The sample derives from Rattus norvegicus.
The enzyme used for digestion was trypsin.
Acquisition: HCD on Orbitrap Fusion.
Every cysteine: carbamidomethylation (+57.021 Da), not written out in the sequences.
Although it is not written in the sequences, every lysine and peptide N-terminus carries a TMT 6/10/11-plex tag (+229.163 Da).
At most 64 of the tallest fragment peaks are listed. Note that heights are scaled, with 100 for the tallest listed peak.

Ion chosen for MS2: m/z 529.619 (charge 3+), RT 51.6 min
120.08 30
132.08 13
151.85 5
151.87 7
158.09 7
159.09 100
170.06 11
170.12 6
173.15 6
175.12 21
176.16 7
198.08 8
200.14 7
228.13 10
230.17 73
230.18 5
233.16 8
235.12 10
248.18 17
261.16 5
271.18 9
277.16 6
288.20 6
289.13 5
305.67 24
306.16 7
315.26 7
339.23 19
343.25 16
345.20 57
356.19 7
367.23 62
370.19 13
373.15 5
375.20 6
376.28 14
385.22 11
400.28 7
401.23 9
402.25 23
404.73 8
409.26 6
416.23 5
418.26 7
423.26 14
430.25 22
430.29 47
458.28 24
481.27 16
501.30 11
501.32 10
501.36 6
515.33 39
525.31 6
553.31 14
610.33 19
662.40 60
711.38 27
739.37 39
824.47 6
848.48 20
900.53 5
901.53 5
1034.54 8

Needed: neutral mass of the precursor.
1585.835 Da, from (m/z − 1.00728) × 3.

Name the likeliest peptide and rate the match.
* HWGEWFLNLR [0.99]

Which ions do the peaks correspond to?
- y1, 175.12
- y2, 288.20
- y3, 402.25
- y4, 515.33
- y5, 662.40
- y6, 848.48
- y8, 1034.54
- b1, 367.23
- b2, 553.31
- b2^2, 277.16
- b3, 610.33
- b3^2, 305.67
- b4, 739.37
- b4^2, 370.19
- y1-NH3, 158.09
- y2-NH3, 271.18
- y3-NH3, 385.22
- y6-NH3^2, 416.23
- a1, 339.23
- a2, 525.31
- a4, 711.38
- internal LN-CO, 200.14
- internal LN, 228.13
- internal FL-CO, 233.16
- internal FL, 261.16
- internal WGE, 373.15
- internal FLN, 375.20
- imm. F, 120.08
- imm. W, 159.09
- intact tag, 230.17

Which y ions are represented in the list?
y1, y2, y3, y4, y5, y6 and y8.

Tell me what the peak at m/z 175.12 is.
That's y1 at m/z 175.12, in other words the last residue (R), charge 1+.